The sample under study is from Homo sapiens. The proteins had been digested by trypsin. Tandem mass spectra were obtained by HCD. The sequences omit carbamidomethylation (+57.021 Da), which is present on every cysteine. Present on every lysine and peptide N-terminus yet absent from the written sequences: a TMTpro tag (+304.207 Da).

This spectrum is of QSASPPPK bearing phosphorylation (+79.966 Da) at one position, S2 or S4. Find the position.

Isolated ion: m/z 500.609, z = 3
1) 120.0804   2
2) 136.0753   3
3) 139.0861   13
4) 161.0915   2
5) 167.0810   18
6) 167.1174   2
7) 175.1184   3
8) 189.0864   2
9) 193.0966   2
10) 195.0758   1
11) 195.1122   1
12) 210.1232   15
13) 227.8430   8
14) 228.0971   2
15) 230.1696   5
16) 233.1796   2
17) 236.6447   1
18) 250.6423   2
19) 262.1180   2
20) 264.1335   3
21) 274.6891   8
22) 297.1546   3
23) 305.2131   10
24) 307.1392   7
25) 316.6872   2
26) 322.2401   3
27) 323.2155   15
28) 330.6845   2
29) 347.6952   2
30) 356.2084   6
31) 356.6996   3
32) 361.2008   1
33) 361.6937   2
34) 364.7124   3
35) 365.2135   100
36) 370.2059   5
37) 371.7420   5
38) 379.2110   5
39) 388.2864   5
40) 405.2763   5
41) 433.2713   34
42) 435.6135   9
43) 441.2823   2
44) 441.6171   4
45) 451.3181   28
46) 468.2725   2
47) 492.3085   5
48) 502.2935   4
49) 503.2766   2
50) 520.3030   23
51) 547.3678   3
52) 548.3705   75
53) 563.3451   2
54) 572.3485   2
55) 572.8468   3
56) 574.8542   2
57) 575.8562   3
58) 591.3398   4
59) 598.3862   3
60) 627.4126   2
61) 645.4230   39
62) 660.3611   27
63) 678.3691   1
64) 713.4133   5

S4, not S2, is consistent with b(2) at 520.3030 and b(3) at 591.3398. The modification is on S4: QSAS[+79.9663]PPPK.

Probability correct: 99%
Peak annotations: 167.1174 internal PP-28; 195.1122 internal PP; 274.6891 y(2)^2+; 305.2131 tag ion; 323.2155 y(3)^2+; 371.7420 y(4)^2+; 405.2763 a(1); 433.2713 b(1); 451.3181 y(1); 492.3085 a(2); 502.2935 b(2)-18; 503.2766 b(2)-17; 520.3030 b(2); 548.3705 y(2); 563.3451 a(3); 591.3398 b(3); 627.4126 y(3)-18; 645.4230 y(3); 660.3611 b(4)-98